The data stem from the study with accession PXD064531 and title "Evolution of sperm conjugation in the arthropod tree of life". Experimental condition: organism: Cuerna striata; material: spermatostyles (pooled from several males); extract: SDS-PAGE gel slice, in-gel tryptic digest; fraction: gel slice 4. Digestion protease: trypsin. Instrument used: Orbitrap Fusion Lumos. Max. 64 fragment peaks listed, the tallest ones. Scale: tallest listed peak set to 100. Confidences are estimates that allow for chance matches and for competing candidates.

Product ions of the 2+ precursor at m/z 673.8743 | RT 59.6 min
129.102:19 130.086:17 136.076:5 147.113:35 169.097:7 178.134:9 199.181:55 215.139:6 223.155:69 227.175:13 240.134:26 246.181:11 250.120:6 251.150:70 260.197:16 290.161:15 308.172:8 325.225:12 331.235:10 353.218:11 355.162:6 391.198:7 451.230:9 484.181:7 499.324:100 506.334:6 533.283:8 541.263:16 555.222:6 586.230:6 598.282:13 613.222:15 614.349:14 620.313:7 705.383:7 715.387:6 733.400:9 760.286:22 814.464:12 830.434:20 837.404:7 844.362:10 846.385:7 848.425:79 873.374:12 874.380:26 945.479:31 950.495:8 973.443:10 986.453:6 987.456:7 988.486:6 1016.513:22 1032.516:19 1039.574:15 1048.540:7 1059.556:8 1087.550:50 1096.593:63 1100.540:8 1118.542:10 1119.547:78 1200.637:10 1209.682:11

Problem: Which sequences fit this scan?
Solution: HLGPQSIDPAAIK
Conf.: firm, 99%

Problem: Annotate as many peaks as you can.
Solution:
y(1)-18	129.102
y(1)-17	130.086
y(1)	147.113
PA internal	169.097
a(2)	223.155
PAA internal	240.134
b(2)	251.150
y(2)	260.197
b(3)-18	290.161
b(3)	308.172
y(3)	331.235
PAAI internal	353.218
DPAA internal	355.162
y(5)	499.324
b(5)	533.283
PQSID internal	541.263
y(6)	614.349
b(6)	620.313
b(7)-18	715.387
b(7)	733.400
y(8)	814.464
b(8)	848.425
b(9)	945.479
b(10)	1016.513
y(10)	1039.574
a(11)	1059.556
b(11)	1087.550
y(11)	1096.593
b(12)	1200.637
y(12)	1209.682

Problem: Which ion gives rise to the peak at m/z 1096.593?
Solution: Assignment for m/z 1096.593: y(11), i.e. the last 11 residues (GPQSIDPAAIK), charge 1+.

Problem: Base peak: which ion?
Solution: You are looking at y(5) at m/z 499.324, which corresponds to the last 5 residues (PAAIK), charge 1+.

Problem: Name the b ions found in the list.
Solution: b2, b3, b5, b6, b7, b8, b9, b10, b11 and b12.